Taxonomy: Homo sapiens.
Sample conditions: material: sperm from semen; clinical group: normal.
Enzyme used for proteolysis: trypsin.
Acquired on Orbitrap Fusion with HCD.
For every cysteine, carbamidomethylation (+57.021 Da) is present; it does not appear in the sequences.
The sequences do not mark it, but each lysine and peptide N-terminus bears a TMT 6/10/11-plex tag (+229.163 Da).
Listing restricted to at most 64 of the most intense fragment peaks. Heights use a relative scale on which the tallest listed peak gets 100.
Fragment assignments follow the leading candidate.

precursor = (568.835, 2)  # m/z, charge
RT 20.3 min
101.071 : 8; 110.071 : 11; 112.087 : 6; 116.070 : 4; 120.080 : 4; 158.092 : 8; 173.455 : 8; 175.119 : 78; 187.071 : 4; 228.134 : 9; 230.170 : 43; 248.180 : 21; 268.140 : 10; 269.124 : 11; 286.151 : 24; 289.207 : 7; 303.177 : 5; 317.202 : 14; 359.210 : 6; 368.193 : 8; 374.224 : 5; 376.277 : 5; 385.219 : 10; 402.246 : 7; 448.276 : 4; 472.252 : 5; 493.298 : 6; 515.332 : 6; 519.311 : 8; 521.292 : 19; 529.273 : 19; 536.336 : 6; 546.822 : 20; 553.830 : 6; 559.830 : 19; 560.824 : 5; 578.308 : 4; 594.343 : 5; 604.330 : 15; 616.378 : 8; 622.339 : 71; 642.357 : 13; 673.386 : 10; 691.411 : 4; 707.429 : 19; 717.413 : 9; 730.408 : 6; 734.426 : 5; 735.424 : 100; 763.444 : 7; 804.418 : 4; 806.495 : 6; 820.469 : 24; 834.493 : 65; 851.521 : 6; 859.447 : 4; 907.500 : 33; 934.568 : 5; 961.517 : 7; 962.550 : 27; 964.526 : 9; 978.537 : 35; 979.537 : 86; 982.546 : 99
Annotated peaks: 175.119 y1, 303.177 y2, 402.246 y3, 515.332 y4, 616.378 y5, 763.444 y6, 820.469 y7, 317.202 b1, 374.224 b2, 521.292 b3, 622.339 b4, 735.424 b5, 834.493 b6, 962.550 b7, 158.092 y1-NH3, 286.151 y2-NH3, 385.219 y3-NH3, 604.330 b4-H2O, 717.413 b5-H2O, 289.207 a1, 493.298 a3, 594.343 a4, 707.429 a5, 806.495 a6, 559.830 p-H2O++, 228.134 VQ internal, 101.071 immonium Q, 112.087 immonium R-NH3, 120.080 immonium F, 230.170 intact tag
Best hit: SGFTIVQR [very strong, 99%]
Modifications: only the fixed ones
Elemental formula: C48[13C]4H86N13[15N]O14
Theoretical neutral mass: 1135.6552 Da
Intensity explained: 56%
Bond coverage: 7 of 7
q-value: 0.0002
Species: Homo sapiens